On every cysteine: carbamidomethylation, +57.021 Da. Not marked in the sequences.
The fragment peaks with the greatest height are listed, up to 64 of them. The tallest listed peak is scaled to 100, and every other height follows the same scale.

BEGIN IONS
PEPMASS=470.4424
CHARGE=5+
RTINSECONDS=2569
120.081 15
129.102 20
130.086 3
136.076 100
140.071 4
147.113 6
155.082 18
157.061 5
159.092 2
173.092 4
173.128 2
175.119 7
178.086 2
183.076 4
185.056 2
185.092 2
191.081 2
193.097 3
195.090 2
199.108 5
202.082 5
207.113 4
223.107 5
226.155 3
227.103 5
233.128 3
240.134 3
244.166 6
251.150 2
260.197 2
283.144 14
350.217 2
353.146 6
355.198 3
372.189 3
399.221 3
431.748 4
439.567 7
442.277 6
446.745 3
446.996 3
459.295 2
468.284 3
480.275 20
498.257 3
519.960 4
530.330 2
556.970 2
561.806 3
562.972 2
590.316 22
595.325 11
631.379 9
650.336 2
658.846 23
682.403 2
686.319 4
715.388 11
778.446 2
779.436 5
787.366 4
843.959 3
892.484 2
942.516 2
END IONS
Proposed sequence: EAYSNPEKLHGYPYTRPIGR - firm
Mods: none
Mass error: +2.0 ppm
Explained intensity: 61%
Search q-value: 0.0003
Source protein: Probable glycine dehydrogenase (decarboxylating) subunit 2 (gcvPB, P62031)
Position in protein: 442-461
Residues whose order the peaks leave open: E1-N5, T15-R16, P17-G19
Fragment matches: 175.119 is y1+, 442.277 is y4+, 350.217 is y6++, 431.748 is y7++, 480.275 is y8++, 561.806 is y9++, 590.316 is y10++, 658.846 is y11++, 439.567 is y11+++, 715.388 is y12++, 779.436 is y13++, 519.960 is y13+++, 843.959 is y14++, 562.972 is y14+++, 892.484 is y15++, 595.325 is y15+++, 682.403 is y6-NH3+, 942.516 is y8-NH3+, 650.336 is y11-NH3++, 183.076 is b2-H2O+, 686.319 is b12-H2O++, 173.092 is a2+, 199.108 is int PE-CO, 202.082 is int SN, 227.103 is int PE, 251.150 is int LH, 355.198 is int PEK, 468.284 is int PEKL, 136.076 is imm. Y
Likely also present: YFTAAQIK, 2+, precursor 471.26. Ions: 147.113 is y1+, 260.197 is y2+, 459.295 is y4+, 530.330 is y5+, 631.379 is y6+, 778.446 is y7+

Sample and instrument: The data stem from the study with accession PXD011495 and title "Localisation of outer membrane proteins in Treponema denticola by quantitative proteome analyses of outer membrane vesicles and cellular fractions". The sample comes from Treponema denticola ATCC 35405. Sample conditions: strain: ATCC 35405. The digesting enzyme was trypsin. These spectra were measured on Q Exactive.